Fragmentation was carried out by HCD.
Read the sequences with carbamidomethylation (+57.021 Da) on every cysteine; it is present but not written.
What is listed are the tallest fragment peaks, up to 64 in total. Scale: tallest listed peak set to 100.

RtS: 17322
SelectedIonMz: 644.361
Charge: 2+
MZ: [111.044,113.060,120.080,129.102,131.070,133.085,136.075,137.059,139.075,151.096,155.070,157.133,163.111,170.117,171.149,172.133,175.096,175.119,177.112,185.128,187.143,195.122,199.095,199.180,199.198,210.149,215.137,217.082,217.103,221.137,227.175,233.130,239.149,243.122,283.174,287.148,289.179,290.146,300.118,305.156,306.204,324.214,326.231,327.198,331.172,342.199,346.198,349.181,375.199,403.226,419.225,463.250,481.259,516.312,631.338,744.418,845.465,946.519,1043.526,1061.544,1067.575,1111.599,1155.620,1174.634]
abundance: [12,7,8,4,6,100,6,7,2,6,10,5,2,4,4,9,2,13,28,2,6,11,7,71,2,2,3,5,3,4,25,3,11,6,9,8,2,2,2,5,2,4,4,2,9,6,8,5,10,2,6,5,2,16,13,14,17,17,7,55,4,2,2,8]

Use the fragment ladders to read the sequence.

The precursor is at m/z 644.361, its charge is 2+, and its neutral mass is 1286.707 Da.

Starting from water plus a proton (19.018), the y series reads from the C-terminus:
y1 175.119: +156.101 = R
y2 290.146: +115.027 = D
y3 403.226: +113.080 = L/I
y4 516.312: +113.086 = L/I
y5 631.338: +115.026 = D
y6 744.418: +113.080 = L/I
y7 845.465: +101.047 = T
y8 946.519: +101.054 = T
y9 1061.544: +115.025 = a gap consistent with D
y10 1174.634: +113.090 = L/I
From the final y ion to the whole peptide (MH+): 113.08 = L/I

b-ion series, N-terminus onward, starting at 1.007 (a proton):
b2 227.175: +226.168 = a gap consistent with L/I + L/I
b3 342.199: +115.024 = a gap consistent with D

Result: LL[115.024 Da]TTLDLLDR, incomplete where a mass is shown. I and L are not distinguished.

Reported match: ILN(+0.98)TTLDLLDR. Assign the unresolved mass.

N(+0.98) weighs 115.027, for the gap of 115.024.
Whole peptide: calculated 1286.708 Da, measured 1286.707.

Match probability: 99%
Ion assignments: 175.119 is y1, 290.146 is y2, 403.226 is y3, 516.312 is y4, 631.338 is y5, 744.418 is y6, 845.465 is y7, 946.519 is y8, 1061.544 is y9, 1174.634 is y10, 227.175 is b2, 342.199 is b3, 1043.526 is y9-H2O, 199.180 is a2, 187.143 is TL-CO internal, 215.137 is TL internal, 217.082 is N(+0.98)T internal